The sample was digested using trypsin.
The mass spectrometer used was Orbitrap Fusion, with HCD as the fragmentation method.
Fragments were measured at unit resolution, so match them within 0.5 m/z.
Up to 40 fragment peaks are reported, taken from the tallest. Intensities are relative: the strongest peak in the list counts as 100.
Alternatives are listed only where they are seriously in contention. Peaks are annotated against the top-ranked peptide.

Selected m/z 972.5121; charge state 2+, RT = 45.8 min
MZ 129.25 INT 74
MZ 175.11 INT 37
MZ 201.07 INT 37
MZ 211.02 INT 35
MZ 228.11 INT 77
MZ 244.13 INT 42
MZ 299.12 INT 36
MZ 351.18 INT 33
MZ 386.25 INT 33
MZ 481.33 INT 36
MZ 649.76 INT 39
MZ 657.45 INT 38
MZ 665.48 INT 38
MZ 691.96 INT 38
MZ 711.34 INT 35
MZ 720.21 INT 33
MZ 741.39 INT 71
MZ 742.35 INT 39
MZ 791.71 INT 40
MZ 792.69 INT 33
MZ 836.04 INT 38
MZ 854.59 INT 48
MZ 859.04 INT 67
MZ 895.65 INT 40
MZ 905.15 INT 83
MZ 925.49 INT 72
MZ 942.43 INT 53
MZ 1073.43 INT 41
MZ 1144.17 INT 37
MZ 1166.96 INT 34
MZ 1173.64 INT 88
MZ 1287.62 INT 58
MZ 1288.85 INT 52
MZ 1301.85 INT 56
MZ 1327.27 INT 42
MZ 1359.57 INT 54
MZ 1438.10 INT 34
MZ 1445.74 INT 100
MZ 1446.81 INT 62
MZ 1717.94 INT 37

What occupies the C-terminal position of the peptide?
Lysine, i.e. K.

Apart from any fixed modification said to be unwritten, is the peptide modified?
No modifications to list.

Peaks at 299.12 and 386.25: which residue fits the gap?
The gap comes to 87.13. The residue that fits is serine (S), residue mass 87.03.

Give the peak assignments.
741.39 → y7
854.59 → y8 +I
925.49 → y9 +A
1173.64 → y11 +TF
1287.62 → y12 +N
1445.74 → y14 +SA
859.04 → y17(2+) +ASL
228.11 → b2 +VQ
299.12 → b3 +A
386.25 → b4 +S
657.45 → b7 +LSA
211.02 → b2-NH3
481.33 → b5-H2O
742.35 → y7 iso1
1446.81 → y14 iso1

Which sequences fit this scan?
  VQASLSANTFAITGHAEVK (prob. 0.99)

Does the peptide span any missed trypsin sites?
Zero.

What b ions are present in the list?
b2, b3, b4 and b7.